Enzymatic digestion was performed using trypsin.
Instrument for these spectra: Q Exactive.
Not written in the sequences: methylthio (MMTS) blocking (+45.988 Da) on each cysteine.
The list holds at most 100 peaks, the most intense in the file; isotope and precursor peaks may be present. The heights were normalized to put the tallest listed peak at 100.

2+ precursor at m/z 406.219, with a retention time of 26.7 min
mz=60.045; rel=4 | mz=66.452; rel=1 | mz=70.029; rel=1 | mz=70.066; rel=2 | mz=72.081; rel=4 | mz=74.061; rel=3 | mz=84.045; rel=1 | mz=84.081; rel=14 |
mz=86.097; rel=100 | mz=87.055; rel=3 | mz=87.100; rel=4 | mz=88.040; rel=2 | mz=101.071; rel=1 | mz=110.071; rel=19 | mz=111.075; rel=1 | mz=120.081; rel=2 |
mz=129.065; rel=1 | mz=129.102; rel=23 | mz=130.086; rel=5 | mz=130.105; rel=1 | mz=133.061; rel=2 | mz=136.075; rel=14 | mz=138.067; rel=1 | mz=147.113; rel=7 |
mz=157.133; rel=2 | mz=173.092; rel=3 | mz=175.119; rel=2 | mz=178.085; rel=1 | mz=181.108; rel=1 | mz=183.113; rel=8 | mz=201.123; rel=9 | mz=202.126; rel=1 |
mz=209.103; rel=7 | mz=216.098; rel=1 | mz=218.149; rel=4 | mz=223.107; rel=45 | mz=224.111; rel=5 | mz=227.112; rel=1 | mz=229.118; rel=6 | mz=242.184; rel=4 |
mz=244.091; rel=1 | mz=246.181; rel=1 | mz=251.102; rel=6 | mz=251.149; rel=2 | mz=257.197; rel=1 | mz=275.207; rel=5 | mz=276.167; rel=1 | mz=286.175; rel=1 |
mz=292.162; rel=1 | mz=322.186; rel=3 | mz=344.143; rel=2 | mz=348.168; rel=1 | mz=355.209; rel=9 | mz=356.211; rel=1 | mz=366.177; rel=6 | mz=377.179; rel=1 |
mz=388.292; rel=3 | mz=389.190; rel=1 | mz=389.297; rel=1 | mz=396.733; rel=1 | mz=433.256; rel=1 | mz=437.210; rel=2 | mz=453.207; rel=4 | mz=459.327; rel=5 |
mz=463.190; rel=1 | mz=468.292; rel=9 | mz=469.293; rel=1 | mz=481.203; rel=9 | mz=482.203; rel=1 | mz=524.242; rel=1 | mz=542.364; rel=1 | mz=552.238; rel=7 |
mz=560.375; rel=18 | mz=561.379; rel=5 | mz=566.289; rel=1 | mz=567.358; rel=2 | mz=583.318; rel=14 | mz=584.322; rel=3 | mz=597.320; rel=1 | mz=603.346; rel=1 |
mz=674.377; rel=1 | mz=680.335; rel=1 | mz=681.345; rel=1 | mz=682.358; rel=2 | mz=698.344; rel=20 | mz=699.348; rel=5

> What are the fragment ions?
m/z 147.113: y1 +K
m/z 218.149: y2 +A
m/z 355.209: y3 +H
m/z 468.292: y4 +L
m/z 583.318: y5 +D
m/z 292.162: y5^2+
m/z 698.344: y6 +D
m/z 229.118: b2 +LD
m/z 344.143: b3 +D
m/z 129.102: y1-H2O
m/z 130.086: y1-NH3
m/z 566.289: y5-NH3
m/z 680.335: y6-H2O
m/z 201.123: a2
m/z 181.108: int(HA-CO)
m/z 209.103: int(HA)
m/z 251.149: int(LH)
m/z 322.186: int(LHA)
m/z 366.177: int(DLH)
m/z 437.210: int(DLHA)
m/z 481.203: int(DDLH)
m/z 84.081: Imm-K-NH3
m/z 86.097: Imm-L/I
m/z 88.040: Imm-D
m/z 110.071: Imm-H
m/z 87.100: Imm-L/I isotope
m/z 111.075: Imm-H isotope
m/z 130.105: y1-H2O isotope
m/z 202.126: a2 isotope
m/z 356.211: y3 isotope
m/z 469.293: y4 isotope
m/z 482.203: int(DDLH) isotope
m/z 584.322: y5 isotope
m/z 699.348: y6 isotope

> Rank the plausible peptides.
LDDLHAK
Match probability: 0.99

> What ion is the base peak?
Peak at m/z 86.097, assigned Imm-L/I: the immonium ion of leucine or isoleucine.

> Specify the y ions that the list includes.
y1, y2, y3, y4, y5 and y6.

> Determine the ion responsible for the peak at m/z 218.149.
mz=218.149; ion=y2; description=the last 2 residues (AK), charge 1+

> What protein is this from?
Valine--tRNA ligase, mitochondrial (VAS1, P07806), residues 723 to 729.